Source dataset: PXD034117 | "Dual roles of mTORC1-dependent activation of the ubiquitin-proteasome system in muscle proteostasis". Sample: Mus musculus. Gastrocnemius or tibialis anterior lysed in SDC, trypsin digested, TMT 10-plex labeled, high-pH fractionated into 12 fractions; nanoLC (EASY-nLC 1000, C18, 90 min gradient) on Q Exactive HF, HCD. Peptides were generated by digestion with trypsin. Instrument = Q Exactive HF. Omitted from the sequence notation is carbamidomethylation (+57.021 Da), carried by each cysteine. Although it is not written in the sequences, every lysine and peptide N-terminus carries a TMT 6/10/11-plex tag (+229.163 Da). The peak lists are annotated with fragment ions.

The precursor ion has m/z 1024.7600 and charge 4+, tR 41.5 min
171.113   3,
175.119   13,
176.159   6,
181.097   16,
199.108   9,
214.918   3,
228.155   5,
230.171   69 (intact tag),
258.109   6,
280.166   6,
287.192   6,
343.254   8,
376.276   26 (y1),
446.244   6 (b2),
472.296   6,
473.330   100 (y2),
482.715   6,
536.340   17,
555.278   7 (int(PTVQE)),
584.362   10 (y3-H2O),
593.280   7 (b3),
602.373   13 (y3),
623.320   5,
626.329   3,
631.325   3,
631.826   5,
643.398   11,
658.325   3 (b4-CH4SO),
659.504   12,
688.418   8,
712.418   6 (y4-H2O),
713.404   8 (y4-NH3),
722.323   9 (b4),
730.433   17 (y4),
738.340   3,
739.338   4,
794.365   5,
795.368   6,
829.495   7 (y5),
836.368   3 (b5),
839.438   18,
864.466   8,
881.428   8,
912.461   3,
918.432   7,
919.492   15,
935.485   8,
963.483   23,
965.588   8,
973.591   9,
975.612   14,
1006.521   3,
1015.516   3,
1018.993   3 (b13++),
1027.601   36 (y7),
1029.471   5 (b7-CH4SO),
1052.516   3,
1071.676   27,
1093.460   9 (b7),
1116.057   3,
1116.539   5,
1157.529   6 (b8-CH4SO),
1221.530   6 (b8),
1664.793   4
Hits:
* SEM[Oxidation]ENQEQIEESKEQESSSGGSLAPTVQEPK (90%)
Mods: oxidation on M3
Chemical formula: C161[13C]12H282N41[15N]3O67S
Mass error: +1.5 ppm
Explained intensity: 51%
Source protein: Protein disulfide-isomerase TMX3 (Tmx3, Q8BXZ1)
Organism: Mus musculus
Order not fixed by the main ion series: S1-E2, Q6-E7, I9-K13, E14-A24, P25-T26